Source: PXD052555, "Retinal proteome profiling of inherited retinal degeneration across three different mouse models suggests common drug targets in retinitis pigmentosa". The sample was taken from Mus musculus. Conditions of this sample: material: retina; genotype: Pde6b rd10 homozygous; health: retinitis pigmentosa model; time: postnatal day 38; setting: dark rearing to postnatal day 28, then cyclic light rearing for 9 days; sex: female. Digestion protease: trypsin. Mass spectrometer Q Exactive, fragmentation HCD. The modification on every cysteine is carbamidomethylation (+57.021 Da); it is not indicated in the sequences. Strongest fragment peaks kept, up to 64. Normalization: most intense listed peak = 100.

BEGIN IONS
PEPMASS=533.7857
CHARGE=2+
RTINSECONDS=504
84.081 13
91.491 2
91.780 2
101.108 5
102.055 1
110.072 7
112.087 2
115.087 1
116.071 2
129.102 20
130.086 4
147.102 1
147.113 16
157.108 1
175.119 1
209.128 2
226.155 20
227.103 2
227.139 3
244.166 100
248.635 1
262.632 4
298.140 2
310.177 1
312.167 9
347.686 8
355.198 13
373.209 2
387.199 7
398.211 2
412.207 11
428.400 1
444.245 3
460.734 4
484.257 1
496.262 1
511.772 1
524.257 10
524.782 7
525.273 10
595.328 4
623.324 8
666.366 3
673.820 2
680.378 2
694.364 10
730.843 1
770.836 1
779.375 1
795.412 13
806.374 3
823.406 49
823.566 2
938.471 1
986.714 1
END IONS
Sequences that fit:
1. RTEHVAEPK | high
Modifications: none; Formula: C45H75N15O15; Bond coverage: 6 of 8; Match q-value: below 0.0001; Taxon: Mus musculus; Observed mass: 1065.557 Da
Identified fragments: 147.113 = y1, 244.166 = y2, 373.209 = y3, 444.245 = y4, 680.378 = y6, 387.199 = b3, 524.257 = b4, 262.632 = b4^2+, 623.324 = b5, 312.167 = b5^2+, 694.364 = b6, 347.686 = b6^2+, 823.406 = b7, 412.207 = b7^2+, 460.734 = b8^2+, 129.102 = y1-H2O, 130.086 = y1-NH3, 226.155 = y2-H2O, 227.139 = y2-NH3, 355.198 = y3-H2O, 806.374 = b7-NH3, 496.262 = a4, 595.328 = a5, 666.366 = a6, 795.412 = a7, 524.782 = p-H2O^2+, 525.273 = p-NH3^2+, 227.103 = internal EP, 298.140 = internal AEP, 84.081 = K-NH3 immonium, 101.108 = K immonium, 102.055 = E immonium, 110.072 = H immonium, 112.087 = R-NH3 immonium